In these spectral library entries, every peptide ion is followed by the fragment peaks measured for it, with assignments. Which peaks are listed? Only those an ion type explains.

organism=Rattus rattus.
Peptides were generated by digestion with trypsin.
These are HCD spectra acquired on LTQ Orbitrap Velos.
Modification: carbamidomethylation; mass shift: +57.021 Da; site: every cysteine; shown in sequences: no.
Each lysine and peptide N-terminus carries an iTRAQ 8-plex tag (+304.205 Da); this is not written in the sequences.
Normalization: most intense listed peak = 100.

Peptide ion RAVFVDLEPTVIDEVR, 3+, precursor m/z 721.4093
(102.055 | 7) (imm(E))
(112.088 | 2) (imm(R-NH3))
(158.092 | 5) (y1-NH3+)
(171.113 | 9) (int(AV))
(173.129 | 5) (int(TV-CO))
(175.119 | 23) (y1+)
(181.097 | 13) (int(PT-H2O))
(183.113 | 3) (int(TV-H2O))
(199.108 | 10) (int(PT))
(201.124 | 12) (int(TV))
(219.150 | 3) (int(VF-CO))
(229.118 | 5) (int(DL))
(231.159 | 4) (b1++)
(245.077 | 5) (int(DE))
(247.144 | 2) (int(VF))
(257.161 | 6) (y2-NH3+)
(266.678 | 3) (b2++)
(274.188 | 32) (y2+)
(280.166 | 10) (int(PTV-H2O))
(298.177 | 7) (int(PTV))
(316.213 | 8) (b3++)
(344.143 | 2) (int(DEV))
(358.162 | 4) (int(DLE))
(362.172 | 2) (int(FVD))
(385.219 | 3) (y3-H2O+)
(389.747 | 18) (b4++)
(403.231 | 22) (y3+)
(411.260 | 2) (int(PTVI))
(439.281 | 10) (b5++)
(457.228 | 3) (int(VDLE))
(461.307 | 5) (b1+)
(496.795 | 100) (b6++)
(501.232 | 2) (y4-NH3+)
(504.355 | 2) (a2+)
(515.322 | 9) (b2-NH3+)
(518.258 | 8) (y4+)
(526.287 | 3) (int(PTVID))
(532.346 | 2) (b2+)
(553.337 | 4) (b7++)
(603.423 | 5) (a3+)
(614.390 | 14) (b3-NH3+)
(617.857 | 4) (b8++)
(631.347 | 15) (y5+)
(655.332 | 2) (int(PTVIDE))
(730.410 | 12) (y6+)
(750.491 | 9) (a4+)
(761.459 | 6) (b4-NH3+)
(778.487 | 15) (b4+)
(813.450 | 2) (y7-H2O+)
(831.459 | 17) (y7+)
(849.565 | 6) (a5+)
(860.532 | 2) (b5-NH3+)
(877.558 | 3) (b5+)
(910.510 | 3) (y8-H2O+)
(911.491 | 3) (y8-NH3+)
(928.511 | 32) (y8+)
(975.556 | 7) (b6-NH3+)
(992.580 | 44) (b6+)
(1039.549 | 2) (y9-H2O+)
(1105.666 | 2) (b7+)
(1206.714 | 6) (a8+)
(1234.712 | 2) (b8+)
Match probability: 99%